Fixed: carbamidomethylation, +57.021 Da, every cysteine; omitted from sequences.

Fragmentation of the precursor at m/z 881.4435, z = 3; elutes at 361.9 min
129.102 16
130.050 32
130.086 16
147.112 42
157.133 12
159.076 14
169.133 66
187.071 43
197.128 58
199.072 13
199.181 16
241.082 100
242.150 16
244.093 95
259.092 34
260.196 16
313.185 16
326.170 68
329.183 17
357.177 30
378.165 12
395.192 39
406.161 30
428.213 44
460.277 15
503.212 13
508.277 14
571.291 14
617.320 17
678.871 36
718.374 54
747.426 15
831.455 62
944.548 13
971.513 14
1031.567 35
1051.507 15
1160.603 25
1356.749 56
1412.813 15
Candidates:
1) DAGIALAGCSNAELQSLSHSSIEAIK - very likely
Chemical formula: C110H184N32O41S
Error: +2.6 ppm
Share of listed intensity explained: 34%
Backbone bonds with an ion: 10 of 25
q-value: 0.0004
Order not fixed by the main ion series: D1-A2, A7-L17, S18-H19, S20-I22, E23-A24
Fragment annotation: 147.112 -> y1+; 260.196 -> y2+; 460.277 -> y4+; 747.426 -> y7+; 971.513 -> y9+; 1051.507 -> y20++; 187.071 -> b2+; 244.093 -> b3+; 357.177 -> b4+; 428.213 -> b5+; 129.102 -> y1-H2O+; 130.086 -> y1-NH3+; 159.076 -> a2+; 329.183 -> a4+; 242.150 -> int(AGI); 313.185 -> int(AGIA)

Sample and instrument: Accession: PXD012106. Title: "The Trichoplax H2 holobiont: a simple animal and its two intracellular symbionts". The sample was obtained from Trichoplax sp. H2. The sample: material: whole animals. The proteins were cleaved with trypsin. MS2 spectra: HCD, acquired on Q Exactive.